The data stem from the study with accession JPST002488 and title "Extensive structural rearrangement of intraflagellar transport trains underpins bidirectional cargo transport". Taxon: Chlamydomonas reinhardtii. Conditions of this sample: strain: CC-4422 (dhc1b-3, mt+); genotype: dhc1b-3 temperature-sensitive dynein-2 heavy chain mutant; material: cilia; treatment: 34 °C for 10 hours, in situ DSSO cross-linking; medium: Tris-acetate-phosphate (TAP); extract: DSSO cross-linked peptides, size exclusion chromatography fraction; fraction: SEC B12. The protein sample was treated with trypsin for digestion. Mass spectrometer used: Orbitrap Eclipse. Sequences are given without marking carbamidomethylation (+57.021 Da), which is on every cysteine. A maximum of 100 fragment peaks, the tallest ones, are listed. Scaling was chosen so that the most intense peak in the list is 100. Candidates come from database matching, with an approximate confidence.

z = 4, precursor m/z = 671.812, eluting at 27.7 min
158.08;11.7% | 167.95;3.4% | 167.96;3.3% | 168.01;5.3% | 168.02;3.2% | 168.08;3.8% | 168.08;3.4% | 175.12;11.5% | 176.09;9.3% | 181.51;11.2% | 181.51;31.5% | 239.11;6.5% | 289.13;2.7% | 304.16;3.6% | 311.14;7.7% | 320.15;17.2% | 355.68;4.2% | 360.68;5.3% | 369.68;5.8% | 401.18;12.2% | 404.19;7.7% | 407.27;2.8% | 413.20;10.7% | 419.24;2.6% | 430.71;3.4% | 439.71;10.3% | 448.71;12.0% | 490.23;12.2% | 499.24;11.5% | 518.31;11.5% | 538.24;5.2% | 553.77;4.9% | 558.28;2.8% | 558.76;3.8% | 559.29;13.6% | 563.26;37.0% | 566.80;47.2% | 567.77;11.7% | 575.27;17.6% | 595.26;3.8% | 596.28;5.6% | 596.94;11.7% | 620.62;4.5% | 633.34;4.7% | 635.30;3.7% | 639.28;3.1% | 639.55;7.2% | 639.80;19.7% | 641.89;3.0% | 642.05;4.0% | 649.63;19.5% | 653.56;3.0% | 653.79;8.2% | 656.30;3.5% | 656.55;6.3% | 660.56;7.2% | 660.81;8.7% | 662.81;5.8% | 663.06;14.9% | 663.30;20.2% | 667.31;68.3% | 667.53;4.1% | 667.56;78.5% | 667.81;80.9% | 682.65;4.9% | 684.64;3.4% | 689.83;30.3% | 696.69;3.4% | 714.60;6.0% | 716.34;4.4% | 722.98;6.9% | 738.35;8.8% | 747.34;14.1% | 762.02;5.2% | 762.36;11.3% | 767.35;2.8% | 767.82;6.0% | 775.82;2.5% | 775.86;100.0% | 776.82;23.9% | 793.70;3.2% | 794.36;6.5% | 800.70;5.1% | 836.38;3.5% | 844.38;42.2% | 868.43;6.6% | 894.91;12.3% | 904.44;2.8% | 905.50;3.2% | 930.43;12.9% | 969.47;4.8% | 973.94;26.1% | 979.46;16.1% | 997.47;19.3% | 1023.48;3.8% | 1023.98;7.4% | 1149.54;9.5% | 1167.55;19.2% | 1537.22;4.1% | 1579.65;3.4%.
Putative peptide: ERDHTVSATHGDMDQNTRDVIMR 0.98
Mods: none
Calculated mass: 2683.2191 Da
Intensity explained: 76%
Source protein: RNA helicase (CHLRE_06g298650v5, A0A2K3DQS2)
Neutral mass: 2683.219 Da
Order not fixed by the main ion series: R2-D3, M13-D14, Q15-R18
Peak labels: y13++ (775.86), prec-NH3++++ isotope (667.81), prec-NH3++++ (667.56), prec-H2O++++ (667.31), y9++ (566.80), y14++ (844.38), y14+++ (563.26), y11++ (689.83), y17++ (973.94), b14++ (776.82), y22++++ isotope (639.80), y17+++ (649.63), b9 (997.47), b5++ (320.15), b9-H2O (979.46), y12++ (747.34), y16++ (930.43), y15++ (894.91), b3 (401.18), b9-H2O++ (490.23), b8++ (448.71), y15+++ (596.94), b10++ (567.77), y1 (175.12), y4 (518.31), b9++ (499.24), y20+++ isotope (762.36), b7++ (413.20), b8-H2O++ (439.71), b6 (738.35), b12++ (653.79), b5-H2O++ (311.14), b7-H2O++ (404.19), y18++ isotope (1023.98), y22++++ (639.55), b19+++ (722.98), HT internal (239.11), b14-H2O++ (767.82), b6++ (369.68), b11++ (596.28), b6-H2O++ (360.68), b4 (538.24), y20+++ (762.02), y18+++ (682.65), a9 (969.47), y5 (633.34), y16+++ (620.62), y19+++ (716.34), y18++ (1023.48), b10-H2O++ (558.76), b18+++ (684.64), b21+++ (793.70), b5 (639.28), y13-NH3++ (767.35), y9-NH3++ (558.28), y2-NH3 (289.13), y3 (419.24)